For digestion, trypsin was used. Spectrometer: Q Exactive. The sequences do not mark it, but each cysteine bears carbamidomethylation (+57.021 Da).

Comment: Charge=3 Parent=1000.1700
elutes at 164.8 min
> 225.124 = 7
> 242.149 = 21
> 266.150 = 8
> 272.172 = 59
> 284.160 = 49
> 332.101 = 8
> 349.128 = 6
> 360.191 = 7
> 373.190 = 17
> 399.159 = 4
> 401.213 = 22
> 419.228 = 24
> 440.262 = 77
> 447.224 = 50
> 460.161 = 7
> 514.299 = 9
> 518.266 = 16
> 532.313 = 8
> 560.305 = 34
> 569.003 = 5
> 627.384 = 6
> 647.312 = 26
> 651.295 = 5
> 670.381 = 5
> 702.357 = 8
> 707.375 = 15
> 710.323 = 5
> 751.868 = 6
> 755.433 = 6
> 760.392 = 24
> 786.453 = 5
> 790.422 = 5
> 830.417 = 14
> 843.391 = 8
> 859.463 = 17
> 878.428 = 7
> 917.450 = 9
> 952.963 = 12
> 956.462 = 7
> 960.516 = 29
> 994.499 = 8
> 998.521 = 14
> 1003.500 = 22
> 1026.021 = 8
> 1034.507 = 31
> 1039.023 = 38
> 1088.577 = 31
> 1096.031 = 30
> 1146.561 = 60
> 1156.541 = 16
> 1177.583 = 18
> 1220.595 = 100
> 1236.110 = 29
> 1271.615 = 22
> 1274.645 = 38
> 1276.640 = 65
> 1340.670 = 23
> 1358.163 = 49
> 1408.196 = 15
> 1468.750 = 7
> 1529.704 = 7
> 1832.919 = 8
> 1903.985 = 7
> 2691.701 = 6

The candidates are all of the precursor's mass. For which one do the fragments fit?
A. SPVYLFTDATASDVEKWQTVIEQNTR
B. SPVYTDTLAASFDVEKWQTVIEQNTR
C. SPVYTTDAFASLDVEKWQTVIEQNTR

Best fit: A
For the b and y ions, the match counts are 18 for A, 12 for B and 11 for C.

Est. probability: 99%
Fragment matches: b3-18 (266.150), b3 (284.160), internal PVY (360.191), y3-17 (373.190), a4 (419.228), b4 (447.224), y4 (518.266), a5 (532.313), b5 (560.305), y5 (647.312), b6 (707.375), y6 (760.392), b7-18 (790.422), y7 (859.463), y8 (960.516), b9 (994.499), y9 (1088.577), y19^2+ (1096.031), y20^2+ (1146.561), y10 (1274.645), y22^2+ (1276.640), y23^2+ (1358.163), y15 (1832.919), y16 (1903.985)